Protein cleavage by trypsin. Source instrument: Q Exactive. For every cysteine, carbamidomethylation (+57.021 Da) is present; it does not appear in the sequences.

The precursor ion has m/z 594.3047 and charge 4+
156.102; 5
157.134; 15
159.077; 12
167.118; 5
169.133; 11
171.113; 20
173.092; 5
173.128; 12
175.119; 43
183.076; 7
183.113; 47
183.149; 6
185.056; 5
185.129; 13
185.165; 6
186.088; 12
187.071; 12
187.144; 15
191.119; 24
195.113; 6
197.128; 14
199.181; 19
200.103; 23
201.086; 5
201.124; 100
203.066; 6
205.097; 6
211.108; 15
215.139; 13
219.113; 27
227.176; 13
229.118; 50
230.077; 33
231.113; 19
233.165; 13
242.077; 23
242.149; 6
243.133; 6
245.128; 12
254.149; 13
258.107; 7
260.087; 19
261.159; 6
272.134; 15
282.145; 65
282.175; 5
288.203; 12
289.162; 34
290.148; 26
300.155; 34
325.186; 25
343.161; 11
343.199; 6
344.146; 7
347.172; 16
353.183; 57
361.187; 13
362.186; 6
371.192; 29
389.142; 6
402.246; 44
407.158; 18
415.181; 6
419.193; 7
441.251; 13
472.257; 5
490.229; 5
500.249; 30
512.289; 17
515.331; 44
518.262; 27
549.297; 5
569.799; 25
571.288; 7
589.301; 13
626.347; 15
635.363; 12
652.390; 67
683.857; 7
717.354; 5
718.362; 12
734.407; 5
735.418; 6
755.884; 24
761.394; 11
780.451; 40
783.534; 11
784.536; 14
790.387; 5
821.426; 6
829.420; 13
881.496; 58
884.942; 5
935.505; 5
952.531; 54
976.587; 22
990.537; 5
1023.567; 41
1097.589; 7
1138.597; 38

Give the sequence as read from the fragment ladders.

The precursor, m/z 594.3047 with charge state 4+, has neutral mass 2373.190 Da.

y series read C-terminus first; origin at water plus a proton (19.018):
y1 175.119: +156.101 = R
y2 289.162: +114.043 = N
y3 402.246: +113.084 = L/I
y4 515.331: +113.085 = L/I
y5 652.390: +137.059 = H
y6 780.451: +128.061 = Q
y7 881.496: +101.045 = T
y8 952.531: +71.035 = A
y9 1023.567: +71.036 = A
y10 1138.597: +115.030 = D
Beyond the last y ion, up to the whole peptide (MH+): 1235.60 = unidentified residues

With a proton (1.007) as the starting point, the b ladder from the N-terminus reads:
b2 229.118: +228.111 = tentatively D + L/I, or E + V, or M + P, order unknown
b3 300.155: +71.037 = A
b4 371.192: +71.037 = A
b5 518.262: +147.070 = F
b6 589.301: +71.039 = A
b7 717.354: +128.053 = Q

Across the two ladders, b 717.354 to the complement of y 1138.597: 519.25 = unidentified residues

Together the steps give (228.111 Da)AAFAQ(519.25 Da)DAATQHLLNR, with each open stretch written as its mass. I and L are not distinguished.

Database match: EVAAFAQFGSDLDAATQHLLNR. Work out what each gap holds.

228.111 Da is EV, whose residues add up to 228.111.
519.25 Da is FGSDL, whose residues add up to 519.233.
Calculated mass 2373.171 Da; observed 2373.190 Da.

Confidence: firm, 99%
Fragment assignments:
- 175.119: y1
- 289.162: y2
- 402.246: y3
- 515.331: y4
- 652.390: y5
- 780.451: y6
- 881.496: y7
- 441.251: y7^2
- 952.531: y8
- 1023.567: y9
- 512.289: y9^2
- 1138.597: y10
- 569.799: y10^2
- 626.347: y11^2
- 683.857: y12^2
- 755.884: y14^2
- 829.420: y15^2
- 229.118: b2
- 300.155: b3
- 371.192: b4
- 518.262: b5
- 589.301: b6
- 717.354: b7
- 272.134: y2-17
- 635.363: y5-17
- 935.505: y8-17
- 718.362: y13-18^2
- 884.942: y16-17^2
- 211.108: b2-18
- 282.145: b3-18
- 353.183: b4-18
- 500.249: b5-18
- 571.288: b6-18
- 201.124: a2
- 343.199: a4
- 159.077: internal DA-28
- 171.113: internal VA
- 173.092: internal AT
- 185.056: internal SD-18
- 187.071: internal DA
- 191.119: internal AF-28
- 199.181: internal LL-28
- 200.103: internal AQ
- 203.066: internal SD
- 205.097: internal FG
- 219.113: internal AF
- 227.176: internal LL
- 242.077: internal GSD-18
- 242.149: internal VAA
- 258.107: internal DAA
- 260.087: internal GSD
- 290.148: internal AAF
- 344.146: internal DLD
- 347.172: internal FAQ
- 361.187: internal AAFA
- 407.158: internal FGSD
- 415.181: internal DLDA